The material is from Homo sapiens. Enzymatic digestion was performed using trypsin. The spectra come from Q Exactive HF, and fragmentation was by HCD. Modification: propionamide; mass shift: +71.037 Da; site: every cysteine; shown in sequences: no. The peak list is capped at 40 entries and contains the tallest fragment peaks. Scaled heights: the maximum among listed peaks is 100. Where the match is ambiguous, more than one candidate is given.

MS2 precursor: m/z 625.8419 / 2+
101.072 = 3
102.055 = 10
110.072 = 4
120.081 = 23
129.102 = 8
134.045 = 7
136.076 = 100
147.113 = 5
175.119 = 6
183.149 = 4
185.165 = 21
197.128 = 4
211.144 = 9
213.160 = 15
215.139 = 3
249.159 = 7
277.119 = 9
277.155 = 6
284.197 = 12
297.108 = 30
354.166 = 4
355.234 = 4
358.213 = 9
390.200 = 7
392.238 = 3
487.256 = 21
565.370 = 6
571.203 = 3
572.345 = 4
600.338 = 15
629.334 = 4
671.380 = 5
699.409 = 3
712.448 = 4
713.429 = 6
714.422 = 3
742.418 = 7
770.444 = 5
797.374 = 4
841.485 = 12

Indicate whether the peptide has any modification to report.
Negative.

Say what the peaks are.
134.045 → y(1) +D
297.108 → y(2) +Y
213.160 → b(2) +LV
284.197 → b(3) +A
355.234 → b(4) +A
565.370 → b(6) +PL
841.485 → b(8) +FE
185.165 → a(2)
183.149 → internal PL-CO
211.144 → internal PL
249.159 → internal LY-CO
277.119 → internal FE
277.155 → internal LY
358.213 → internal PLF
390.200 → internal LFE
487.256 → internal PLFE
600.338 → internal PLFEL
102.055 → immonium E
120.081 → immonium F
136.076 → immonium Y

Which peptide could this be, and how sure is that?
LVAAPLFELYD
Assignment confidence: 99%
Also possible: -

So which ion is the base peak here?
The peak at m/z 136.076 is assigned to immonium Y, which represents the immonium ion of tyrosine.